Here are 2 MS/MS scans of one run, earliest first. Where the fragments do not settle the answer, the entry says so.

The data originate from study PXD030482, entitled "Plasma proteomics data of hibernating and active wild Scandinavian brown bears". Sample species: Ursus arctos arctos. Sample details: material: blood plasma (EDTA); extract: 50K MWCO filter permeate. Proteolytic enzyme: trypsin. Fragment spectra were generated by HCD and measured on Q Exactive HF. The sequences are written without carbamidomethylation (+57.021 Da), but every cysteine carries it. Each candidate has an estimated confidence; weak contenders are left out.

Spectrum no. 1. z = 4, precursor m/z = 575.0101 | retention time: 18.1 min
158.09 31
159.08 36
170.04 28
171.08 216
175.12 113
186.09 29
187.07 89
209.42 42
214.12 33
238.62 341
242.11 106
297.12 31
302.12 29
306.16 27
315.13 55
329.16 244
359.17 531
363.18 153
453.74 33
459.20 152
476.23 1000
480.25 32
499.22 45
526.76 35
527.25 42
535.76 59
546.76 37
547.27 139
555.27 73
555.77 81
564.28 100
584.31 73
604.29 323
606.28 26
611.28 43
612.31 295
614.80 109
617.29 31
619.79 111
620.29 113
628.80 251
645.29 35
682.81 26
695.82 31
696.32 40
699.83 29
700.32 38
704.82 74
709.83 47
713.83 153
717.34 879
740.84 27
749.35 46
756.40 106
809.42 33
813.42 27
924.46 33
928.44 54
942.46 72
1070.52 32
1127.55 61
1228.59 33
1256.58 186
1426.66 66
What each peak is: none
Match: no peptide assigned

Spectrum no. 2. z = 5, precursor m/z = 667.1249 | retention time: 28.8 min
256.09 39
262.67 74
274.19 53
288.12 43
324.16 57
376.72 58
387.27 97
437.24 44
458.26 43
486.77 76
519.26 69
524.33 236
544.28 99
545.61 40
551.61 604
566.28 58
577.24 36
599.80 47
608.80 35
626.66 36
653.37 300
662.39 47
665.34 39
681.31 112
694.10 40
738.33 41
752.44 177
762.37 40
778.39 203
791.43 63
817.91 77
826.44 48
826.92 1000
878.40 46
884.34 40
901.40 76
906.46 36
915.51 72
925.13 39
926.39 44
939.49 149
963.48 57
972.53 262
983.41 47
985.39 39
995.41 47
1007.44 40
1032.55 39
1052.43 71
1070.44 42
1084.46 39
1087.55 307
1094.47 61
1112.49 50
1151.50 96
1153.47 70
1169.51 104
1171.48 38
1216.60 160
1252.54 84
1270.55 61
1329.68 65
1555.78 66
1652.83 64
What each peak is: none
Match: no reliable match